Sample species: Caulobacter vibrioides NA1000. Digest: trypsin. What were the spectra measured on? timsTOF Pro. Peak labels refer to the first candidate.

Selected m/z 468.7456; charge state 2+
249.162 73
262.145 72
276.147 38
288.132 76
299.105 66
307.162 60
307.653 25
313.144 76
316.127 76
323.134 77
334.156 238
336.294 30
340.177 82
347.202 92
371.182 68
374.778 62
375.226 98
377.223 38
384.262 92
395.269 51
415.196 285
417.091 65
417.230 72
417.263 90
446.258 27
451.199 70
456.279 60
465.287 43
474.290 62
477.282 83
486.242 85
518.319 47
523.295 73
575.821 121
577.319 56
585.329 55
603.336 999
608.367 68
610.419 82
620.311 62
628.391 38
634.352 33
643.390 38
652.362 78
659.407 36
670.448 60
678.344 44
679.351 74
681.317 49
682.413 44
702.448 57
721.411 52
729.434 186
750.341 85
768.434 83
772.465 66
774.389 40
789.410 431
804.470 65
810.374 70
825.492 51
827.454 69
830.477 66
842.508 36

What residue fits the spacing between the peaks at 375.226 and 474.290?
The gap amounts to 99.064; the matching residue is valine (V) at residue mass 99.068.

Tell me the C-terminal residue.
Lysine (K)

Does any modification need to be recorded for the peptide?
Modifications to report: none.

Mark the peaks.
375.226 y3, 474.290 y4, 603.336 y5, 789.410 y6, 334.156 b2, 456.279 y4-H2O, 585.329 y5-H2O, 415.196 int WEV

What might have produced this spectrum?
FWEVIDK
ID confidence: high, 95%
Close rivals: -

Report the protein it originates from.
Acetyl-coenzyme A synthetase (acsA, Q9A2I0), residues 341 to 347.

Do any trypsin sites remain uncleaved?
Zero missed sites.

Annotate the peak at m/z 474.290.
m/z 474.290 is y4: the last 4 residues (VIDK), charge 1+.

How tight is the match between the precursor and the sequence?
Calc. m/z 468.7449, error +1.5 ppm.